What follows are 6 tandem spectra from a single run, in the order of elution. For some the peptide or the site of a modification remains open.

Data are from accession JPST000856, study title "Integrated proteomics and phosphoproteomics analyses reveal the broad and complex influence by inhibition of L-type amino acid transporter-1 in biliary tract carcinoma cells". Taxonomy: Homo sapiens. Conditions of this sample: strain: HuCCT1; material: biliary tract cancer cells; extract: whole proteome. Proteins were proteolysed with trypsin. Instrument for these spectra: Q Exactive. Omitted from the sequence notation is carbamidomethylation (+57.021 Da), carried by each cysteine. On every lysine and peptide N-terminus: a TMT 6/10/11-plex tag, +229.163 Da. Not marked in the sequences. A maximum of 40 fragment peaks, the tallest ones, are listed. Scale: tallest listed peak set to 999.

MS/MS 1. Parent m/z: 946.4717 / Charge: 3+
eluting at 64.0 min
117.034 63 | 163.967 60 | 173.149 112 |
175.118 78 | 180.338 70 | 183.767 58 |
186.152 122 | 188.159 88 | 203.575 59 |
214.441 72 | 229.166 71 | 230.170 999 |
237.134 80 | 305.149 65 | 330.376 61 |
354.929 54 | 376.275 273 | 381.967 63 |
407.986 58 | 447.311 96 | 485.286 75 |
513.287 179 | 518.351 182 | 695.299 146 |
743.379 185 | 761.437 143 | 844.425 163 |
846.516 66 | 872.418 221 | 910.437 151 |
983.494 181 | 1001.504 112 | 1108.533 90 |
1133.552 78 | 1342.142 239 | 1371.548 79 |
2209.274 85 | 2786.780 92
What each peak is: [(230.170, "tag ion"), (376.275, "y1"), (447.311, "y2"), (485.286, "a3"), (513.287, "b3"), (518.351, "y3"), (695.299, "internal-PPEQQD"), (743.379, "b5"), (761.437, "y6"), (844.425, "a6"), (872.418, "b6"), (910.437, "b14++"), (983.494, "y16++"), (1001.504, "y8-NH3"), (1133.552, "y9")]
Best candidate: PGETEEPRPPEQQDQEGGEAAK (prob. 90%)
PTMs: only the fixed ones; Error: +1.8 ppm; Organism: Homo sapiens

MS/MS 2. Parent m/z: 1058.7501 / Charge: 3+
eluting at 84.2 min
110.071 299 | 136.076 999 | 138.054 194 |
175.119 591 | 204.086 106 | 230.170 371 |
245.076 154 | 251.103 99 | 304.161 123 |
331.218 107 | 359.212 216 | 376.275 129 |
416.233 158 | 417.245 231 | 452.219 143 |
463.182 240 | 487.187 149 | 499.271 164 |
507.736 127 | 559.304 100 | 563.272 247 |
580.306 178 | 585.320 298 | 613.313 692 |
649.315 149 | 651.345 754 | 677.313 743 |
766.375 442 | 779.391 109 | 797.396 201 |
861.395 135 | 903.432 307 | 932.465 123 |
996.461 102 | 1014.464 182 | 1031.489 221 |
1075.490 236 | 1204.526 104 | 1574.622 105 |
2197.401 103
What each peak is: [(110.071, "imm(H)"), (136.076, "imm(Y)"), (175.119, "y1"), (230.170, "tag ion"), (245.076, "internal-DE"), (251.103, "internal-SY"), (304.161, "y2"), (331.218, "a1"), (359.212, "b1"), (416.233, "b2"), (417.245, "y3"), (452.219, "y7++"), (463.182, "internal-PSYD"), (499.271, "b3-CH4SO"), (507.736, "y8-NH3++"), (563.272, "b3"), (580.306, "y4"), (613.313, "b4-CH4SO"), (649.315, "a4"), (651.345, "y5"), (677.313, "b4"), (766.375, "y6"), (797.396, "b6-CH4SO"), (861.395, "b6"), (903.432, "y7"), (1014.464, "y8-NH3"), (1031.489, "y8"), (1075.490, "b8-CH4SO"), (1204.526, "b9-CH4SO"), (1574.622, "y13-H3PO4")]
Best candidate: EGM[+15.9949]NPSYDEYADS[+79.9663]DEDQHDAYLER (prob. 80%) or EGM[+15.9949]NPSY[+79.9663]DEYADSDEDQHDAYLER (prob. 10%) or EGM[+15.9949]NPSYDEY[+79.9663]ADSDEDQHDAYLER (prob. 5%)
Organism: Homo sapiens

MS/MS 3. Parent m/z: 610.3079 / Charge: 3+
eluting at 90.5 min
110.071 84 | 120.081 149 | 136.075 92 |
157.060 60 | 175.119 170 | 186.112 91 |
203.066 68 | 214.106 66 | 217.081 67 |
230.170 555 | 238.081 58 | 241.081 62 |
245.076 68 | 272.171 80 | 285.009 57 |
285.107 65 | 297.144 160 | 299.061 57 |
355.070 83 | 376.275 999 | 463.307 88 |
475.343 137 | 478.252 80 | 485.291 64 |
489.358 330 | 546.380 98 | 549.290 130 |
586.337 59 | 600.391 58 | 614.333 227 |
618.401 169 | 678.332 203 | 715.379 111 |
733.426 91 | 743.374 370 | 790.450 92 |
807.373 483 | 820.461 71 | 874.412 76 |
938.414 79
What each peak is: [(203.066, "internal-SD"), (217.081, "internal-DE-CO"), (230.170, "tag ion"), (245.076, "internal-DE"), (376.275, "y1"), (478.252, "b2"), (485.291, "b3-CH4SO"), (489.358, "y2"), (549.290, "b3"), (600.391, "y3-H2O"), (614.333, "b4-CH4SO"), (618.401, "y3"), (678.332, "b4"), (733.426, "y4"), (743.374, "b5-CH4SO"), (807.373, "b5"), (820.461, "y5"), (874.412, "b6-CH4SO"), (938.414, "b6")]
Best candidate: M[+15.9949]TAEEMASDELK (prob. 99%)
PTMs: oxidation on M1; Error: +1.0 ppm; Organism: Homo sapiens

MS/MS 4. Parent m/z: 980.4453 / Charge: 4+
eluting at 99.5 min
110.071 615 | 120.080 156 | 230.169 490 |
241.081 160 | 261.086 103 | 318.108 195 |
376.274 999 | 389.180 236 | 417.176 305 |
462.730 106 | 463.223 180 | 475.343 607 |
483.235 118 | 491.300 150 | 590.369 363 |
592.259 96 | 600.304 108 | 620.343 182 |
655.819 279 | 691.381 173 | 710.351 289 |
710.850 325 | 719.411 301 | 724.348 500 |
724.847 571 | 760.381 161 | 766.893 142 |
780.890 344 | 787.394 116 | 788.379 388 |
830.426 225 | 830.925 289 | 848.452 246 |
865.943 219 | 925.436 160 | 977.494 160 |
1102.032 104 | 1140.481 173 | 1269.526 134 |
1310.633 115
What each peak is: [(110.071, "imm(H)"), (230.169, "tag ion"), (376.274, "y1"), (462.730, "b7++"), (475.343, "y2"), (590.369, "y3"), (719.411, "y4"), (787.394, "b6"), (848.452, "y5"), (977.494, "y6")]
Best candidate: CGSGPVHIS[+79.9663]GQHLVAVEEDAESEDEEEEDVK (prob. 60%) or CGSGPVHISGQHLVAVEEDAES[+79.9663]EDEEEEDVK (prob. 30%)
Organism: Homo sapiens

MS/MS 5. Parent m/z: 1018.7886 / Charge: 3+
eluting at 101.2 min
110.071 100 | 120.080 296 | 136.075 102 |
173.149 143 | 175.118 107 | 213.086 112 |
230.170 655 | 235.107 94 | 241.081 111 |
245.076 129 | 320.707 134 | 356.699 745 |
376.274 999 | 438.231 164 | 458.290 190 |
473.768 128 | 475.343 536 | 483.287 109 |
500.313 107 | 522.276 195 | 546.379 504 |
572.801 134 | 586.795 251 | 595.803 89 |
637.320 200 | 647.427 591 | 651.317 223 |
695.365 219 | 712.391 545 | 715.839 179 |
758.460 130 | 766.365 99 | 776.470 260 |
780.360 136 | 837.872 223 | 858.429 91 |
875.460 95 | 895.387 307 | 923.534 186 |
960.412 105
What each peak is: [(120.080, "imm(F)"), (136.075, "imm(Y)"), (213.086, "internal-PD"), (230.170, "tag ion"), (245.076, "internal-ED"), (356.699, "b4++"), (376.274, "y1"), (438.231, "b5++"), (475.343, "y2"), (483.287, "b2-NH3"), (500.313, "b2"), (522.276, "b7-H3PO4++"), (546.379, "y3"), (586.795, "b8-H3PO4++"), (647.427, "y4"), (651.317, "b9-H3PO4++"), (695.365, "b4-NH3"), (712.391, "b4"), (715.839, "b10-H3PO4++"), (758.460, "y5-H2O"), (776.470, "y5"), (780.360, "b11-H3PO4++"), (837.872, "b12-H3PO4++"), (858.429, "b5-NH3"), (875.460, "b5"), (895.387, "b13-H3PO4++"), (923.534, "y6")]
Best candidate: NRPDYVS[+79.9663]EEEEDDEDFETAVK (prob. 99%)
PTMs: phosphorylation on S7; Error: +0.2 ppm; Organism: Homo sapiens

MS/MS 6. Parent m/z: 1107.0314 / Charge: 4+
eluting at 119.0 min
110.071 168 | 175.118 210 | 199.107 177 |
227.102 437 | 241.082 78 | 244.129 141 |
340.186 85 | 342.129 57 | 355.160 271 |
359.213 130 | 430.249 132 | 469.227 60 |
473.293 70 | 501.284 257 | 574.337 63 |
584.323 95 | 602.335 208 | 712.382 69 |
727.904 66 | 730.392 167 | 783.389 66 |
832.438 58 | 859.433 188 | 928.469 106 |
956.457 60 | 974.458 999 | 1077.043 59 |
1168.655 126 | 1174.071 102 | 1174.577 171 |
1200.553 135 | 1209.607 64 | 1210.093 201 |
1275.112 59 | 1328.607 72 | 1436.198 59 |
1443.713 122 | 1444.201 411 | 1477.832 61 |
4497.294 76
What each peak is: [(110.071, "imm(H)"), (175.118, "y1"), (199.107, "internal-PE-CO"), (227.102, "internal-PE"), (244.129, "internal-AAT"), (340.186, "internal-LPE"), (342.129, "internal-EDP"), (355.160, "internal-PEQ"), (359.213, "b1"), (430.249, "b2"), (469.227, "internal-PELE"), (473.293, "a3"), (501.284, "b3"), (574.337, "a4"), (584.323, "b4-H2O"), (602.335, "b4"), (712.382, "b5-H2O"), (730.392, "b5"), (859.433, "b6"), (928.469, "y16++"), (956.457, "b7-H2O"), (974.458, "b7"), (1077.043, "y19-H3PO4++"), (1168.655, "y10"), (1174.071, "y21-H3PO4++"), (1174.577, "y21-H3PO4++ iso1"), (1200.553, "b9"), (1209.607, "y22-H3PO4++"), (1328.607, "b10"), (1443.713, "y26-H3PO4++")]
Best candidate: EAATQEDPEQLPELEAHGVS[+79.9663]ESEGEERPVAEEEILLR (prob. 85%)
PTMs: phosphorylation on S20; Error: +4.9 ppm; Organism: Homo sapiens